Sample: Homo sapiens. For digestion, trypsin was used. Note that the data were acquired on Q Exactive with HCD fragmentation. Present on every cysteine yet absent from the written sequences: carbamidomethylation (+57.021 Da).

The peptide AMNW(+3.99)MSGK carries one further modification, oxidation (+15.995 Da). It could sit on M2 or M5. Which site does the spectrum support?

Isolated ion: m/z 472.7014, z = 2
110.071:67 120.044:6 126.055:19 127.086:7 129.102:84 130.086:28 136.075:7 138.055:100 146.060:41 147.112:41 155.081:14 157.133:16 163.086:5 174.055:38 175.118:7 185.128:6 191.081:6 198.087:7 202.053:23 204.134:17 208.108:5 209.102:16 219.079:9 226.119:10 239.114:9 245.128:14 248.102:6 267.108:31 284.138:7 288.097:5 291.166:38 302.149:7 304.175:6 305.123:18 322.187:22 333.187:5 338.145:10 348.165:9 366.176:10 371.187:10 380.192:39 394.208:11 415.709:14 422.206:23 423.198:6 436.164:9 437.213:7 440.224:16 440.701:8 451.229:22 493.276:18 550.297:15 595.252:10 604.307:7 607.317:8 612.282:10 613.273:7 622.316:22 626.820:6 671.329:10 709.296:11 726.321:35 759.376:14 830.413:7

The observation of y4 at 422.206, y5 at 612.282 and y6 at 726.321 is consistent with M2 and inconsistent with M5. The residue carrying it is M2: AM(+15.99)NW(+3.99)MSGK.

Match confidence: 90%
Assignments: 147.112 [y1], 204.134 [y2], 291.166 [y3], 422.206 [y4], 612.282 [y5], 726.321 [y6], 219.079 [b2], 129.102 [y1-H2O], 130.086 [y1-NH3], 595.252 [y5-NH3], 709.296 [y6-NH3], 155.081 [b2-CH4SO], 305.123 [a3], 440.701 [precursor-CH4SO++], 436.164 [internal NW(+3.99)M]